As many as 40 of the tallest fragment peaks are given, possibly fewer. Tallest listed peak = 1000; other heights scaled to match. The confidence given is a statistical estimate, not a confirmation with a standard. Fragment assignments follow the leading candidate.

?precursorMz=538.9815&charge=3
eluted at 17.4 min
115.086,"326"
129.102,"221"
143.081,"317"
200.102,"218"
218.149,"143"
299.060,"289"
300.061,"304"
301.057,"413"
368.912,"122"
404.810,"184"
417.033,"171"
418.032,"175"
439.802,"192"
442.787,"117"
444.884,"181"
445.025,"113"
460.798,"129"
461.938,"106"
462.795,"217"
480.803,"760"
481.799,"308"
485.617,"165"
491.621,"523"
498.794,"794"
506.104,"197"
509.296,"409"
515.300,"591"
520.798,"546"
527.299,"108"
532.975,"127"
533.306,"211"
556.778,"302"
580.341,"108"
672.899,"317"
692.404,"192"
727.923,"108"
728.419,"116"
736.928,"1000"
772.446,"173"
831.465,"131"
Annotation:
y2: 218.149
y8: 831.465
y11²⁺: 580.341
y13²⁺: 672.899
y15²⁺: 736.928
y15³⁺: 491.621
y16²⁺: 772.446
y16³⁺: 515.300
b2: 143.081
b3: 200.102
y15-H2O²⁺: 727.923
y15-NH3²⁺: 728.419
a2: 115.086
p-H2O³⁺: 532.975
p-NH3³⁺: 533.306
Hits:
- AAGAGKVTKSAQKAQKA (confidence 90%)
PTMs: none | Elemental formula: C68H123N23O22 | Precursor mass error: +0.8 ppm | Explained intensity: 40% | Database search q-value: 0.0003 | Neutral mass: 1613.923 Da | Stretches of unproven order: G5-K6, V7-K9, S10-Q15, K16-A17

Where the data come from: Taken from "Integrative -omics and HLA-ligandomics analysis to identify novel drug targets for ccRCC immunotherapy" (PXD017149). Organism of origin: Homo sapiens. Experimental condition: material: tumor tissue; clinical group: clear cell renal cell carcinoma; extract: HLA class II peptides (Tü39 and L243 immunoprecipitation). These are peptides measured without any protease digest. Spectra were acquired by HCD fragmentation; the instrument was LTQ Orbitrap.